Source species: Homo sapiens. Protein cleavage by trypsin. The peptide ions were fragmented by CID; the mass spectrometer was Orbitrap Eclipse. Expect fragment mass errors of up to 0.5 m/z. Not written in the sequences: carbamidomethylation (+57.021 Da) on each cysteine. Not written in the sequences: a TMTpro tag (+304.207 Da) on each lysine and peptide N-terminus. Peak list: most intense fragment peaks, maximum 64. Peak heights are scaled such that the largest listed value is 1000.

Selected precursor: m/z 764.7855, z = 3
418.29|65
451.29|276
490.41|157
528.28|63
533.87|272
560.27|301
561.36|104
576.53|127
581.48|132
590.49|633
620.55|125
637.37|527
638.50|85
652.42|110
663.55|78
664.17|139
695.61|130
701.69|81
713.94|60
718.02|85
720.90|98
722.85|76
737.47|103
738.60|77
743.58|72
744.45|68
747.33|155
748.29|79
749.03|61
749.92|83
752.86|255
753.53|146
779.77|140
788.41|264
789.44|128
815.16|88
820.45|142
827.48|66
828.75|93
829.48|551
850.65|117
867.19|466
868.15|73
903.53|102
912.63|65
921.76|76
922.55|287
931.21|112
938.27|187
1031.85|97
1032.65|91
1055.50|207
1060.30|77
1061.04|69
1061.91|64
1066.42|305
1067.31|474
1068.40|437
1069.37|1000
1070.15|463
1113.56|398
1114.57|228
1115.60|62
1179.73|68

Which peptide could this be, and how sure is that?
1. IKESLPIDIDQLSGR, probability 0.99

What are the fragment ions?
590.49 b5++, 867.19 b10++, 1113.56 y10, 1066.42 b4, 560.27 y5, 533.87 b4++, 788.41 y7, 752.86 b8++, 1114.57 y10 isotope, 938.27 y14++, 490.41 b3++, 695.61 b7++, 789.44 y7 isotope, 850.65 b2, 931.21 b11++, 561.36 y5 isotope, 903.53 y8, 1179.73 b5, 418.29 b1

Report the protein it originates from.
Oxidation resistance protein 1 (OXR1, Q8N573), residues 282 to 296.